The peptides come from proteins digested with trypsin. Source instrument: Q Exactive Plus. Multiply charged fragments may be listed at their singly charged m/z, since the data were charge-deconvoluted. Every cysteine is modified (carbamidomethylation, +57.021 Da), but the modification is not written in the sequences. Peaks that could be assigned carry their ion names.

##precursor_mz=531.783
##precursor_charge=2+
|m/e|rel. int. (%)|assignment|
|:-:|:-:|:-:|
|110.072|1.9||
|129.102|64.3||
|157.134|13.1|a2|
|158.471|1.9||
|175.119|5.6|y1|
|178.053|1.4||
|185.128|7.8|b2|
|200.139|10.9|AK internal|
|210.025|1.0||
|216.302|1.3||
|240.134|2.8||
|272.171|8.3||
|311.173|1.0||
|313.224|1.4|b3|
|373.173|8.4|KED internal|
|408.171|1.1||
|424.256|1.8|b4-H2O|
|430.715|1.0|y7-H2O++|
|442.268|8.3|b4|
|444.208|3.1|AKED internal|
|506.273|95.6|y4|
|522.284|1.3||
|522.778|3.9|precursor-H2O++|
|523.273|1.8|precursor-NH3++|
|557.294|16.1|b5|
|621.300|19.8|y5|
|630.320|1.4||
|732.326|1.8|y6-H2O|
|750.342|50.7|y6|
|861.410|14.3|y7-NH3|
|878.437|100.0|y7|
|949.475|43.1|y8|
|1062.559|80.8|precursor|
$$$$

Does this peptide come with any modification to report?
Modifications to report: none.

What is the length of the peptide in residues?
The peptide is 9 residues long.

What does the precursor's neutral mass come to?
The expression (m/z − 1.00728) × 2 evaluates to 1061.551 Da.

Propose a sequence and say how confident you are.
1. LAKEDPSFR (near certain, 99%)